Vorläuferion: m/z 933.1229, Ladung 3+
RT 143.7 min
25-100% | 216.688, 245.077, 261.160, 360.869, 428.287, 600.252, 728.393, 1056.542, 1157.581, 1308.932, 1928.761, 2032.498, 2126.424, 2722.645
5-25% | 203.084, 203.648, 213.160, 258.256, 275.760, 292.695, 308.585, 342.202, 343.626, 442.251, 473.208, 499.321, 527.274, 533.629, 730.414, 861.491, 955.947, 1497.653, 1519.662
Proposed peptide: IVEFLQSYDEITAMTGDGVNDAPALK, strong
Precursor error: -2.1 ppm
Bond coverage: 7 of 25
Organism: Sparus aurata
Peaks accounted for:
213.16 → b2+
342.20 → b3+
428.29 → y4+
499.32 → y5+
728.39 → y7+
730.41 → b6+
1157.58 → y12+

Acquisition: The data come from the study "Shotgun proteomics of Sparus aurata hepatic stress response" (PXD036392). The sample under study is from Sparus aurata. Proteins were proteolysed with trypsin. The mass spectrometer used for acquisition was Q Exactive.